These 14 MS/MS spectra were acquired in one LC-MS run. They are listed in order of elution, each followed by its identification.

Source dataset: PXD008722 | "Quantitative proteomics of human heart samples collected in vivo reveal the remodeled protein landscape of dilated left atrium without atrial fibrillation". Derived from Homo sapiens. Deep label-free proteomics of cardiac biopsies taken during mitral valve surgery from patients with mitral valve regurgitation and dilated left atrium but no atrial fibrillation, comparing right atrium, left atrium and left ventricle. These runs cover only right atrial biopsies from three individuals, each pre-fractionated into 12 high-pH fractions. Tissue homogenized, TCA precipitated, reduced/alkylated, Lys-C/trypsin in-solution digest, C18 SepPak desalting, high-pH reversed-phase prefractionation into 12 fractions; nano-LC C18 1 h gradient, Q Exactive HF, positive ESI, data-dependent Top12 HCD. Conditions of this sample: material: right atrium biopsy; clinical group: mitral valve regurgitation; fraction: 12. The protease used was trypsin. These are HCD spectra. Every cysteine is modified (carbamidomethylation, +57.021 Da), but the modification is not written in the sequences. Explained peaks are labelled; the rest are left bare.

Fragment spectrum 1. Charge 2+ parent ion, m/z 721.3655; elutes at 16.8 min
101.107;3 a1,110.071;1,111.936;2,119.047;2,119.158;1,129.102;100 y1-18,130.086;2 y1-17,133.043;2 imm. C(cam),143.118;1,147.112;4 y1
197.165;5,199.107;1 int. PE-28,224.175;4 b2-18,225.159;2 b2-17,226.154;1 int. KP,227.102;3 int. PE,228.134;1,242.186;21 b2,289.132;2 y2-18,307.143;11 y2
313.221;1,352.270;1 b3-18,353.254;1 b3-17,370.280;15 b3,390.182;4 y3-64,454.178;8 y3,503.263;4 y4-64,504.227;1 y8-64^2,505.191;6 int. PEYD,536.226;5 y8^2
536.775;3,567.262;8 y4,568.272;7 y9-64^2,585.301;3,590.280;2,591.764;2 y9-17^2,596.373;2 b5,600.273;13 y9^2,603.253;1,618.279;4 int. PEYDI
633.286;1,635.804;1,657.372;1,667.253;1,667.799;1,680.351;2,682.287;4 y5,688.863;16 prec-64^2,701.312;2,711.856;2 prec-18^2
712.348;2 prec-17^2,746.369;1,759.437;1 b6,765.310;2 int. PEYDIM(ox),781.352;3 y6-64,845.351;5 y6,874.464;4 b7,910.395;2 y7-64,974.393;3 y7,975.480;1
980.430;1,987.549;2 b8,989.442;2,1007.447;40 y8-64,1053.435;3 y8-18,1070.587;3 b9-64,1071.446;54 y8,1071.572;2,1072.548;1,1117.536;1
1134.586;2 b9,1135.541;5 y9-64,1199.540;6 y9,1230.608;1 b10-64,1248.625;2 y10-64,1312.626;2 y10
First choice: KLKPEYDIM(ox)CK with an M+1 precursor, probability 99%

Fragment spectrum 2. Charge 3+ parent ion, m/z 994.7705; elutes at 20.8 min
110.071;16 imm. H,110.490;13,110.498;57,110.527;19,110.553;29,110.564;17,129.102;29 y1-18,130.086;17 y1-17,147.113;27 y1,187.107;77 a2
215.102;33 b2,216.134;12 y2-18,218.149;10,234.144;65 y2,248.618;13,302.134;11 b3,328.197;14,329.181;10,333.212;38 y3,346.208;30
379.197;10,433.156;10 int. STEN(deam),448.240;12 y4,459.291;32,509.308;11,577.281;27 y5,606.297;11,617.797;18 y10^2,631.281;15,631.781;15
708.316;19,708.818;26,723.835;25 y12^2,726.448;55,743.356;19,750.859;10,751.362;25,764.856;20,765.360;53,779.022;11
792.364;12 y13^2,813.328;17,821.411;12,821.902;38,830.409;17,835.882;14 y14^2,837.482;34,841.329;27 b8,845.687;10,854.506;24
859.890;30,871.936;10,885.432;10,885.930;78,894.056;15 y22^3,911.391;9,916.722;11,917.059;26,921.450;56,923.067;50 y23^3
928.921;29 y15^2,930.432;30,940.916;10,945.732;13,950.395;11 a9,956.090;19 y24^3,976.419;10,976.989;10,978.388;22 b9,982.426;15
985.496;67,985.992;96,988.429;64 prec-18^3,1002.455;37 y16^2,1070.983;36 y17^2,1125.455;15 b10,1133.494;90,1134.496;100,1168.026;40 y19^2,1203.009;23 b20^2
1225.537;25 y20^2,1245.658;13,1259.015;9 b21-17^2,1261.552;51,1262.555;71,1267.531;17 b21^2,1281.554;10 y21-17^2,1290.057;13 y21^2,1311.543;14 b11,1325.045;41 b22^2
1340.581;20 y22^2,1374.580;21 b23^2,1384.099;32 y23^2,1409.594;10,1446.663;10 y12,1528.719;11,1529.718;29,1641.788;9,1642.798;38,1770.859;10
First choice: DVSTEN(deam)GHHFWSHPDREKEDEDVSK with an M+1 precursor, probability 90%

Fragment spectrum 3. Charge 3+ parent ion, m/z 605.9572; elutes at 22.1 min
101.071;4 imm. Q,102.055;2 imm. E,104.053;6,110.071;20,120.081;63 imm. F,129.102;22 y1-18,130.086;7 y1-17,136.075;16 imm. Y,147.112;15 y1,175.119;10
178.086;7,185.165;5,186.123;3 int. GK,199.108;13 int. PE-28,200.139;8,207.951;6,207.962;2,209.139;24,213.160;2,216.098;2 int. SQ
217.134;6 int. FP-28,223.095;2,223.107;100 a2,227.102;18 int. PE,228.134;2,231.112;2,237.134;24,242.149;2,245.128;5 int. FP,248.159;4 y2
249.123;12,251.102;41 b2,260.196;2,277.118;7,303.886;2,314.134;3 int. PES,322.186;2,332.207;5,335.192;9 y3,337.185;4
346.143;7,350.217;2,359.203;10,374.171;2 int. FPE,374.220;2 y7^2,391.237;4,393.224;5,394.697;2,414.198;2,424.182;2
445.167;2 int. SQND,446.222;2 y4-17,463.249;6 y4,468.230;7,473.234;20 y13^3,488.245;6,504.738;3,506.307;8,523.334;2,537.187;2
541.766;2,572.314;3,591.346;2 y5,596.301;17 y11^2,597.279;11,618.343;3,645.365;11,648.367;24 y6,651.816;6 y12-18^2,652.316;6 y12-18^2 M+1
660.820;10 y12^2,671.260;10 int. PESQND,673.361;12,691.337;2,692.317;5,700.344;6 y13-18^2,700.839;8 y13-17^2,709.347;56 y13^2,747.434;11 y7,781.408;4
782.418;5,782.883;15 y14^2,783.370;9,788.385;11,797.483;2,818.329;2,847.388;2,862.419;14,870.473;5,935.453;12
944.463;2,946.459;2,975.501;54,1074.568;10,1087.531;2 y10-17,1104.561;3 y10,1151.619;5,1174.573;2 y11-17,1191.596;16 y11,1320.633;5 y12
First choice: SYFPESQNDVGKQSTK with an M+1 precursor, probability 99%

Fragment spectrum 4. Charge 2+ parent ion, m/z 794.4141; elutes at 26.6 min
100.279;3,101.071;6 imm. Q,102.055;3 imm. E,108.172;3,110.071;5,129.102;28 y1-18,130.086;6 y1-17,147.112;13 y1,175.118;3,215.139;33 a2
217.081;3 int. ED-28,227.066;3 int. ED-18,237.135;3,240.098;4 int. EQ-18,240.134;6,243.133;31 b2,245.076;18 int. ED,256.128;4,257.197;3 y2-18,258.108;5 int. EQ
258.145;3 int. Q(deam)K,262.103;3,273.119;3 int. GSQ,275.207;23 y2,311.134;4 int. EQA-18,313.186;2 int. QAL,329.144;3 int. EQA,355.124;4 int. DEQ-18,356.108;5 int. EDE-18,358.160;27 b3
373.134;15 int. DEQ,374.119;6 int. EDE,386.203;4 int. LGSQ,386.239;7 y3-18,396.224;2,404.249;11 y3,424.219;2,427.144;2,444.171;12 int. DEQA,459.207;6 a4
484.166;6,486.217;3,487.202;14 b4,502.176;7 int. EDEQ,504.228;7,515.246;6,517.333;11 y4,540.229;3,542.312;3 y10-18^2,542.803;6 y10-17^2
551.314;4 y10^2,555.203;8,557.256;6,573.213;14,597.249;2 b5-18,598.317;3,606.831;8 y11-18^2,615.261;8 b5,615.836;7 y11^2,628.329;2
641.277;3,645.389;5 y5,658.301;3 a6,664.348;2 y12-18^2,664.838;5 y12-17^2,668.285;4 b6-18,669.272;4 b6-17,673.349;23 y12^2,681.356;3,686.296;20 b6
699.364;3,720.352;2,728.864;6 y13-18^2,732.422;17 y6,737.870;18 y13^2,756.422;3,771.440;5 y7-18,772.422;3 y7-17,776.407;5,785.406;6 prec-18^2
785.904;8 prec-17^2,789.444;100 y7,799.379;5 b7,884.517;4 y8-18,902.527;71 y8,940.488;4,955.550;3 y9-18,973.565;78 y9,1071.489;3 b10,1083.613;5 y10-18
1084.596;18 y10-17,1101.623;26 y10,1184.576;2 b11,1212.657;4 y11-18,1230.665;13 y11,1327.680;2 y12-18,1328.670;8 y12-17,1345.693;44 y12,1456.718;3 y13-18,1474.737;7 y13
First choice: IEDEQALGSQLQ(deam)KK, probability 99%

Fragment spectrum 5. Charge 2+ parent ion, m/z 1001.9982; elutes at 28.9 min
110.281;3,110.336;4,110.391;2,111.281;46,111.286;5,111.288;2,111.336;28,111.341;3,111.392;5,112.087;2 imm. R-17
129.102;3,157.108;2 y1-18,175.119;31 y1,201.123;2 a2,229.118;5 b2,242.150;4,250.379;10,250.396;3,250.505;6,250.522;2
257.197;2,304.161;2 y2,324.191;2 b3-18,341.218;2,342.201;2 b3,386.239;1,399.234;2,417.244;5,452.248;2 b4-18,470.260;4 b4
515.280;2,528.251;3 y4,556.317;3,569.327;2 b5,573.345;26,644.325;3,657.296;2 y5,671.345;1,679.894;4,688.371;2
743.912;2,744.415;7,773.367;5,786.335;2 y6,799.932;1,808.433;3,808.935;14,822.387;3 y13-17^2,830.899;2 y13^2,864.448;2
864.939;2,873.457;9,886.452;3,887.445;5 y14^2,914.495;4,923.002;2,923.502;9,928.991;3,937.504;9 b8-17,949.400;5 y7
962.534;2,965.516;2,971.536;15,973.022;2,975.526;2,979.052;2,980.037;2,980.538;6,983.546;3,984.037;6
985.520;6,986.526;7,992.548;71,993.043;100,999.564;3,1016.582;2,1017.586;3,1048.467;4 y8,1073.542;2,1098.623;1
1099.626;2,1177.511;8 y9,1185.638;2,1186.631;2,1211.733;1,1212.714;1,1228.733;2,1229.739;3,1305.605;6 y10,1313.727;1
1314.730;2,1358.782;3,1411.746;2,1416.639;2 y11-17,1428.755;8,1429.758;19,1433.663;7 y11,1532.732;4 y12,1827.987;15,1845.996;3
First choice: EVIQVQKEVYEESHER with an M+1 precursor, probability 99%

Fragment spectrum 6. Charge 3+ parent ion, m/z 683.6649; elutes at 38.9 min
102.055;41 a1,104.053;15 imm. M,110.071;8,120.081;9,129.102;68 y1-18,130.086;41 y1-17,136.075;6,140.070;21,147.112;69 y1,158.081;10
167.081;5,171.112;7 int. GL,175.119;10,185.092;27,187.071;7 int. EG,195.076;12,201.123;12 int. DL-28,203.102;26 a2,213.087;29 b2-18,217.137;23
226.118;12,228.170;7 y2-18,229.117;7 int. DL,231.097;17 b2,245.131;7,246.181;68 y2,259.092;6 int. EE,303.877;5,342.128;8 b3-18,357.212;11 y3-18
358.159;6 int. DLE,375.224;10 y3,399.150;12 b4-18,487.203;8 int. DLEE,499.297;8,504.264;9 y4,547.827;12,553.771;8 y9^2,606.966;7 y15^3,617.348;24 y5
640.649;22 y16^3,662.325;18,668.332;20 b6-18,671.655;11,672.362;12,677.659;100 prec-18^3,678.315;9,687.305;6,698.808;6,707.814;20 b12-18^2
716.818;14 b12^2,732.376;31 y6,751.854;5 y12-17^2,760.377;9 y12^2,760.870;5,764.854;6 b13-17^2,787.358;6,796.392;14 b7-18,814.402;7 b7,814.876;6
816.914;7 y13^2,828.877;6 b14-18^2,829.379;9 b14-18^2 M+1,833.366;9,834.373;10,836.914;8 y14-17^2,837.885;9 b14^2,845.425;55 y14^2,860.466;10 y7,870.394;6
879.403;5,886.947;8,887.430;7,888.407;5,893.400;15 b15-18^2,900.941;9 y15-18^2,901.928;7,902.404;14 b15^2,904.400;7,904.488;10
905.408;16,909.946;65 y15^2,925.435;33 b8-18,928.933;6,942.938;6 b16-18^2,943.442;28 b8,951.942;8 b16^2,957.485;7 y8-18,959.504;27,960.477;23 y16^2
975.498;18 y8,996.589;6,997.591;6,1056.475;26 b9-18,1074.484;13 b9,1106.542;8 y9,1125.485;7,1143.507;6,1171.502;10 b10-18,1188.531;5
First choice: ETEGLRQEMS(fo)KDLEEVK, probability 90%

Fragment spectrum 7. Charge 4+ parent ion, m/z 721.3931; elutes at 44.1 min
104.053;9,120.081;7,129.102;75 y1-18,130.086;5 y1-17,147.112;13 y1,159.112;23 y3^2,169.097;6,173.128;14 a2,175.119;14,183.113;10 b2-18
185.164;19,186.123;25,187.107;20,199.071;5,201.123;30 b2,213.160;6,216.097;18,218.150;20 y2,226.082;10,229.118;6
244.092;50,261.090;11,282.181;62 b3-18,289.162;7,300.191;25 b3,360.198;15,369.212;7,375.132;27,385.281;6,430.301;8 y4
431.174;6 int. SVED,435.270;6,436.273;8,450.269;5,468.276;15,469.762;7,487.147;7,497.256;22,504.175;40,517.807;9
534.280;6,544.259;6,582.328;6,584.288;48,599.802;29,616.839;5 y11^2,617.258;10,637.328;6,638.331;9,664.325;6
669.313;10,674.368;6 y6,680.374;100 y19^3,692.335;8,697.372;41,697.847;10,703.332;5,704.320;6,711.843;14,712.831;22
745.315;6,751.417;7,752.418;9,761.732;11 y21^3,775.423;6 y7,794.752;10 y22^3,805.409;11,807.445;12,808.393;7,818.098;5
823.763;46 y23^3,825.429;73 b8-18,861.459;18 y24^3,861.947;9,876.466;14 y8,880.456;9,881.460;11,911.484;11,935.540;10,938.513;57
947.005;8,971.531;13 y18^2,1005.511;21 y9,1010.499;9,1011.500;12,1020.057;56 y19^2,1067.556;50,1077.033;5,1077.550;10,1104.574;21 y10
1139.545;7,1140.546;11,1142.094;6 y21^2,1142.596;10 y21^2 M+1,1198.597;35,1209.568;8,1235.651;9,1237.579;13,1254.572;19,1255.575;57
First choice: LSVISVEDPPQRTAGVKVETTEDLVAK with an M+1 precursor, probability 99%

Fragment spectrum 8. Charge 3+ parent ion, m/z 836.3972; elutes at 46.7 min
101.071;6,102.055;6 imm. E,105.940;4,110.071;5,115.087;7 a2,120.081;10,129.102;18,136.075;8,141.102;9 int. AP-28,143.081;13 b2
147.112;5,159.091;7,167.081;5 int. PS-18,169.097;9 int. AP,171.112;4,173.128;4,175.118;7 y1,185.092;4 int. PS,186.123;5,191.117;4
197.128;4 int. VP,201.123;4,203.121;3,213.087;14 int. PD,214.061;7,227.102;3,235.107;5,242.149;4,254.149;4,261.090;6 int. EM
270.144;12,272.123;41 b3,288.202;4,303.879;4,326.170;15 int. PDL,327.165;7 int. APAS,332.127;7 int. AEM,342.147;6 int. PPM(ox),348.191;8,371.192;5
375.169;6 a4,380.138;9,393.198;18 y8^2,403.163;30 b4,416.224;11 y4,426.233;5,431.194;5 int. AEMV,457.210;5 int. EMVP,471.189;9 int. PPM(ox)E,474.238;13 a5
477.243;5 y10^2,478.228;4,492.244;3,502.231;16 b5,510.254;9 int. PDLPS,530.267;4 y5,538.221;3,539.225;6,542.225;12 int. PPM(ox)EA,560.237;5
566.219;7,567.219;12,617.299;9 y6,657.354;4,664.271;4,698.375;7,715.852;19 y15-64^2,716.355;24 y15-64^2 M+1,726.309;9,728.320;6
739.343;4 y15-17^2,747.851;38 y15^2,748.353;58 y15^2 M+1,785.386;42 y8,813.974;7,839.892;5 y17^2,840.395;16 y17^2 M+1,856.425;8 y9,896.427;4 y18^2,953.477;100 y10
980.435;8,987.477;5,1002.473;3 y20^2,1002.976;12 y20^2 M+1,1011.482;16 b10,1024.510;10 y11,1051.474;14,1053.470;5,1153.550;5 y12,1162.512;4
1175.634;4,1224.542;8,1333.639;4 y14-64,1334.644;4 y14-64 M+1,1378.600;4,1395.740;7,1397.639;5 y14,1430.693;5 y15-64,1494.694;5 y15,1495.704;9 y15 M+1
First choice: AAEMVPDLPSPPM(ox)EAPAPASNPSGR with an M+2 precursor, probability 90%; or AAEMVPDLPSPP(ox)MEAPAPASNPSGR with an M+2 precursor, probability 5%

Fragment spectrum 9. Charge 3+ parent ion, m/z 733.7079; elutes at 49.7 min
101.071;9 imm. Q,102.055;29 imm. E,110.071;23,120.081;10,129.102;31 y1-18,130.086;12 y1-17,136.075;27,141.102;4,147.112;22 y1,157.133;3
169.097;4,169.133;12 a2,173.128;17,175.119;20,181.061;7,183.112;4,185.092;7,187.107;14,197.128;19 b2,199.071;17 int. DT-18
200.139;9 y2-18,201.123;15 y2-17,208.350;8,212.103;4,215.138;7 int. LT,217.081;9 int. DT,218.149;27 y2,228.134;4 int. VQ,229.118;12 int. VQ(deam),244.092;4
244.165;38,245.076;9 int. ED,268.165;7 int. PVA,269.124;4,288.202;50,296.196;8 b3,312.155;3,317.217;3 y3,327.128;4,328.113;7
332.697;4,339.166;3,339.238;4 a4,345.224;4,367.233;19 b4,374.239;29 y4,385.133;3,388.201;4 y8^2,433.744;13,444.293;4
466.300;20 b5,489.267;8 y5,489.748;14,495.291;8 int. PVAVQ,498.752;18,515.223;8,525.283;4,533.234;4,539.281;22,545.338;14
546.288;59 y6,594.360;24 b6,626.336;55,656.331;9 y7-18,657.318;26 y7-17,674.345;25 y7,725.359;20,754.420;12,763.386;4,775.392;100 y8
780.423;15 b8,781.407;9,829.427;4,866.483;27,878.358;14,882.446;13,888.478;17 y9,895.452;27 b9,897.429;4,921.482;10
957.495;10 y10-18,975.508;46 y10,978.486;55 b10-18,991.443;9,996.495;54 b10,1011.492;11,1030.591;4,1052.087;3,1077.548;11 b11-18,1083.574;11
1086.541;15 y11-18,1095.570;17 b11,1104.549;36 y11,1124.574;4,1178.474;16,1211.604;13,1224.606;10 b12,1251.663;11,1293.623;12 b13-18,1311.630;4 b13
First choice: VPVAVQGEDTVQ(deam)SLTQGDGVAK, probability 90%; or PVVAVQGEDTVQ(deam)SLTQGDGVAK, probability 10%

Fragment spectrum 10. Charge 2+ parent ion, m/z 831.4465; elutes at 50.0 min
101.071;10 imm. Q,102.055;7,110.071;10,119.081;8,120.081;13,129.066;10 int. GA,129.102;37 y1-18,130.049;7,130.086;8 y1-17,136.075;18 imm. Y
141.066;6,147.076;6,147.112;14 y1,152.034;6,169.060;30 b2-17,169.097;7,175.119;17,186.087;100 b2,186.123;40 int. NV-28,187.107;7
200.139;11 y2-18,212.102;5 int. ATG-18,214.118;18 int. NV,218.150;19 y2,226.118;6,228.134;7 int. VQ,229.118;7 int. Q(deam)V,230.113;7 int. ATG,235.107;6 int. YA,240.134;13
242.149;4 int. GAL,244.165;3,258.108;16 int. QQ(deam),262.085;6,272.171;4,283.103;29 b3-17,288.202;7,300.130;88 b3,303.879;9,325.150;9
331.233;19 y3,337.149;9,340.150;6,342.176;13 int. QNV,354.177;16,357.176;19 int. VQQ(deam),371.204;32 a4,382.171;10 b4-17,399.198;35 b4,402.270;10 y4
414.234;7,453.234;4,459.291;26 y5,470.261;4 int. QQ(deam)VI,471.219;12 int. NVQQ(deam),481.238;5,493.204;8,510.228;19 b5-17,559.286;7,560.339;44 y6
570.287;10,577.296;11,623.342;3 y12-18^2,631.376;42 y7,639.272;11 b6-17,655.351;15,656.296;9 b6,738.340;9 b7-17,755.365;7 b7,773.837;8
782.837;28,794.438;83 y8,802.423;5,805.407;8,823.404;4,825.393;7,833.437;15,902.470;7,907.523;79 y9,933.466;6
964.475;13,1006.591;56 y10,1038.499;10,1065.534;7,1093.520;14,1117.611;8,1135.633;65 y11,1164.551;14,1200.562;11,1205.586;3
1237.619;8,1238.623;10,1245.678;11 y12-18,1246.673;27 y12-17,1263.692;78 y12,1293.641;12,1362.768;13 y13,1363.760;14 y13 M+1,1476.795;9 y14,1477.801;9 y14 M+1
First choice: GQNVQQ(deam)VIYATGALAK, probability 98%

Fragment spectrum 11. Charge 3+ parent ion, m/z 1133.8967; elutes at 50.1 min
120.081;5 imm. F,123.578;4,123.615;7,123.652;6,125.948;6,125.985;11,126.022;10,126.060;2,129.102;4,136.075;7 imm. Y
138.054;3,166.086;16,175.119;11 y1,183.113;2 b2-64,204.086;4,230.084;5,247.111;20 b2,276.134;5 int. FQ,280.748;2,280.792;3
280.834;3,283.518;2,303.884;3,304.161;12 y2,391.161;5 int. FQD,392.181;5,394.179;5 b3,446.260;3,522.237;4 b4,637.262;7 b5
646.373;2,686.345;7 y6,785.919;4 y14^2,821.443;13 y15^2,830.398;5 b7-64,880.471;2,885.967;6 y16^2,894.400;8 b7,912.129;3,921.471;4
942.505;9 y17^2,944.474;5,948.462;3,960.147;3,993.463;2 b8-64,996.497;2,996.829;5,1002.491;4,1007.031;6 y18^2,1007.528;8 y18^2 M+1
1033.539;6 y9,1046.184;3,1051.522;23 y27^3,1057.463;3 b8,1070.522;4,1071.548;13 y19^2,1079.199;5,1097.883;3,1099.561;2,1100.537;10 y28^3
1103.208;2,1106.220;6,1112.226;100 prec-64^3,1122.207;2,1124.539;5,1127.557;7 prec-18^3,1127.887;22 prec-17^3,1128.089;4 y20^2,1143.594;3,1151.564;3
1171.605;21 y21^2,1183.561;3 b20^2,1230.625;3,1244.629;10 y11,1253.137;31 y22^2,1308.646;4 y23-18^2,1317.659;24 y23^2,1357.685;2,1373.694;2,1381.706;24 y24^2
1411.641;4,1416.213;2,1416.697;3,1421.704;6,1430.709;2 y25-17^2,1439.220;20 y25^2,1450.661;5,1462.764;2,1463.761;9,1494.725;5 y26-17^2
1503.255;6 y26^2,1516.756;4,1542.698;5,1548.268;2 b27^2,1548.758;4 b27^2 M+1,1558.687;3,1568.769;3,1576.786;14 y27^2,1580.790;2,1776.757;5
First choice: VM(ox)FQDKEYSIEEIEAGRIPNPHLGPVEER with an M+1 precursor, probability 99%

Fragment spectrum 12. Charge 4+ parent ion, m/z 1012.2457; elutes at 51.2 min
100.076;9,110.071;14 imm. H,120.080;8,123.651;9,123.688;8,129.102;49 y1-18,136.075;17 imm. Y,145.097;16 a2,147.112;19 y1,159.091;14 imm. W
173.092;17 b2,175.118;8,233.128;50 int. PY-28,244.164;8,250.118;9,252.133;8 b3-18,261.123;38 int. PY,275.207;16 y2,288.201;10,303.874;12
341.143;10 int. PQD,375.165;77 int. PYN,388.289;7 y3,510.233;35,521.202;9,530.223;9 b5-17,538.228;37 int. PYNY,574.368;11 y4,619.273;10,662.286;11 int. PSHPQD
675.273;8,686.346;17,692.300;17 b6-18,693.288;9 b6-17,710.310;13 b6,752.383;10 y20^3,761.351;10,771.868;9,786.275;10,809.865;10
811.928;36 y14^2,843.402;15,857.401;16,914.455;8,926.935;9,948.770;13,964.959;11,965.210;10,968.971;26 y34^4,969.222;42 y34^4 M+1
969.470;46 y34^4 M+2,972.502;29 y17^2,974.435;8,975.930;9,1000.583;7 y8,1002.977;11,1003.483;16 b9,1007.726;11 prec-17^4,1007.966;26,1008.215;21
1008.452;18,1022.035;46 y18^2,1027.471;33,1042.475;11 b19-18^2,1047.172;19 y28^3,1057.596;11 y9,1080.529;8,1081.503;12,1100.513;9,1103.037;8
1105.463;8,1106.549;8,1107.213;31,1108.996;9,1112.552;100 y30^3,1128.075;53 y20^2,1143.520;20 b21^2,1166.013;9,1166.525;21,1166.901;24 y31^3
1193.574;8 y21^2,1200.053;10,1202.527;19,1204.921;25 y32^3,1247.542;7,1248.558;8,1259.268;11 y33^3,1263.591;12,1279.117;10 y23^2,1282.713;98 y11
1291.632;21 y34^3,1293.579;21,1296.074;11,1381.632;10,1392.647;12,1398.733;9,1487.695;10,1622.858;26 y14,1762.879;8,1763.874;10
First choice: ATPYNYPVPVRDDGNMPDVPSHPQDPQGPSLEWLKK with an M+1 precursor, probability 99%

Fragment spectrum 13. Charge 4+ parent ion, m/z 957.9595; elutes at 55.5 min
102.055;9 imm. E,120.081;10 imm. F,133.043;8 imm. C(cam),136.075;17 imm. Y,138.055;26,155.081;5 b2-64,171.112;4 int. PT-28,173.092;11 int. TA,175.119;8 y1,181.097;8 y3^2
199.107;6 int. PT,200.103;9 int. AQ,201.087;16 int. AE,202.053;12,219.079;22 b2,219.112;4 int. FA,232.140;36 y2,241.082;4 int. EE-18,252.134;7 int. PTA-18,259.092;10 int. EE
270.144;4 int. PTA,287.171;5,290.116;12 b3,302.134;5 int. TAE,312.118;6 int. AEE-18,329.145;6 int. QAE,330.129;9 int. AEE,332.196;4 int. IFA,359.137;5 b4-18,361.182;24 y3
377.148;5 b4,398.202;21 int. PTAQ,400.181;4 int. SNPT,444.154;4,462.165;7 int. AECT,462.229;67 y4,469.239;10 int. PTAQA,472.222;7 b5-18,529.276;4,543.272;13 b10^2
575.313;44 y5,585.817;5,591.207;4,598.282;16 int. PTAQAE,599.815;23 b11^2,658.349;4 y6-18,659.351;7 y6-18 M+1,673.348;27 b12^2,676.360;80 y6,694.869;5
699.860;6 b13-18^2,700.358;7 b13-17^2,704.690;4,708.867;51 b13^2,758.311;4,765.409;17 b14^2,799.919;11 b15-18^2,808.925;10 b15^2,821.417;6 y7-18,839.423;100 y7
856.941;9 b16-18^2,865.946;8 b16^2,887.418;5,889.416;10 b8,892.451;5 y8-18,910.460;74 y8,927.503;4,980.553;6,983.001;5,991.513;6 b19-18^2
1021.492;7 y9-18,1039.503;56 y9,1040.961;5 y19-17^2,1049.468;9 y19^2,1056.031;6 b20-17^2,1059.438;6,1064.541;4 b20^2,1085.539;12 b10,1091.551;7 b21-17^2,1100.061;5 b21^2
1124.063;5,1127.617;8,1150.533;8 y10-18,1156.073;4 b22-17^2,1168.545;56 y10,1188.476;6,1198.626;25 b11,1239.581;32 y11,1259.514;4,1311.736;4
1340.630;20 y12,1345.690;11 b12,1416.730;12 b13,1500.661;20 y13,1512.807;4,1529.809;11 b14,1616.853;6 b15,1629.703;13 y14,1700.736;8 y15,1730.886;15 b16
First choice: AM(ox)ASINERPVIFALSNPTAQAECTAEEAYTLTEGR with an M+1 precursor, probability 99%

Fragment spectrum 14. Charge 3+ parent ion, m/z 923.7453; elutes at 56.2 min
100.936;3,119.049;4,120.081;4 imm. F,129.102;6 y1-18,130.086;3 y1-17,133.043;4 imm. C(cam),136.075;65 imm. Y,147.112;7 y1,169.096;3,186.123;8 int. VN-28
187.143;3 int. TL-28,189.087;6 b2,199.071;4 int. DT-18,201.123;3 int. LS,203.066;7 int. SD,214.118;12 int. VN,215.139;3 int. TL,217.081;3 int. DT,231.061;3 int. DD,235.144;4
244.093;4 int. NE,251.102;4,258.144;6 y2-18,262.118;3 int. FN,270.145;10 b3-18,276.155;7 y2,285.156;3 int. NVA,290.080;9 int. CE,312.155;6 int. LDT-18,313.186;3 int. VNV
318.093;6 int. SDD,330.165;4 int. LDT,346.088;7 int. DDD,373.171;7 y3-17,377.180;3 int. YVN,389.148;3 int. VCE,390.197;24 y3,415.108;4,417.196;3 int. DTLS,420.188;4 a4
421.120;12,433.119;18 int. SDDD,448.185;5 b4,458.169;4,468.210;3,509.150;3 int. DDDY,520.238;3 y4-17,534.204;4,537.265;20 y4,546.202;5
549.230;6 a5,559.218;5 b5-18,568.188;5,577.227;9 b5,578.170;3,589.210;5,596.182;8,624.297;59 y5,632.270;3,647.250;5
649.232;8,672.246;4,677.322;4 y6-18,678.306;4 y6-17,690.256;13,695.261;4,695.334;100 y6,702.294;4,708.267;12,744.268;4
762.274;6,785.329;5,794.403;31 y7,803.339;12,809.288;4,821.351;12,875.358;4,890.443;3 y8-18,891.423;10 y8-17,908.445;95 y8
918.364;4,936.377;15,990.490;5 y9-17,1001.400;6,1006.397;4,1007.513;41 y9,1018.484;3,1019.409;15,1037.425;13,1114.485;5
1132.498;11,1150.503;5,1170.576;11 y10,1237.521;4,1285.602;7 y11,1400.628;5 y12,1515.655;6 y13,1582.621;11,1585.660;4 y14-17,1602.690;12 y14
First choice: TSVCEM(ox)LDTLSDDDYVNVASFNEK with an M+1 precursor, probability 90%